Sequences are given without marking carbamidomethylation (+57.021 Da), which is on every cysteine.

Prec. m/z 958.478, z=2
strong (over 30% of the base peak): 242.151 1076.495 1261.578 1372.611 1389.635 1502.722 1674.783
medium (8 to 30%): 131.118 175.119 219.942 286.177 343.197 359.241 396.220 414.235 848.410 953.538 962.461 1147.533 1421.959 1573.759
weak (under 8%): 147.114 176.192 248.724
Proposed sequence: LQTAIQNANNGSSEEIAR (0.99)
Modifications: none | Chemical formula: C77H130N26O31 | Theoretical neutral mass: 1914.9395 Da | Source protein: Optineurin isoform X3 (LOC113505350, A0A7E5WU49) | Residues: 284-301 | Organism: Trichoplusia ni | Observed mass: 1914.941 Da | Order not shown by the fragments: L1-Q2, G11-E15, I16-A17
Ion assignments:
m/z 175.12: y1+
m/z 242.15: b2+
m/z 286.18: int TAI
m/z 343.20: b3+
m/z 359.24: y3+
m/z 396.22: b4-H2O+
m/z 414.24: b4+
m/z 848.41: y8+
m/z 962.46: y9+
m/z 1076.50: y10+
m/z 1147.53: y11+
m/z 1261.58: y12+
m/z 1372.61: y13-NH3+
m/z 1389.64: y13+
m/z 1502.72: y14+
m/z 1573.76: y15+

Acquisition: Organisms in this study: Spodoptera frugiperda and Trichoplusia ni. Conditions of this sample: strain: High Five; material: cells; extract: tryptic peptides, high pH reversed-phase prefractionated; method: MaxQuant Andromeda peak list, HCD FTMS. The protease here was trypsin. Note that fragments of known charge are reported as if singly charged.